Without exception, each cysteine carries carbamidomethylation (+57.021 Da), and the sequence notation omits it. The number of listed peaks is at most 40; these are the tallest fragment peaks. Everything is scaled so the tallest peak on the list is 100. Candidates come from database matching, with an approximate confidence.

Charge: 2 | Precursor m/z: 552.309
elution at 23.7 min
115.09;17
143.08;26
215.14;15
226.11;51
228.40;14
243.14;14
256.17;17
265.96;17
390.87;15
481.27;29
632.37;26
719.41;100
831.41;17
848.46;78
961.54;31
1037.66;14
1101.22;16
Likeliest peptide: AALESESRLK
Reliability: 90%
Modifications: none; Chemical formula: C46H82N14O17; Calculated mass: 1102.5982 Da; Explained intensity: 71%; Backbone bonds with an ion: 4 of 9; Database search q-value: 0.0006; Order taken from the database: E6-K10
Matched peaks: 632.37 y(5)+; 719.41 y(6)+; 848.46 y(7)+; 961.54 y(8)+; 481.27 y(8)++; 143.08 b(2)+; 256.17 b(3)+; 115.09 a(2)+; 215.14 int LE-CO; 243.14 int LE

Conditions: The study's record names Anolis carolinensis and Pogona vitticeps. The sample: material: back skin. Peptides were generated by digestion with trypsin. Spectra from Orbitrap Exploris 480, fragmentation method HCD.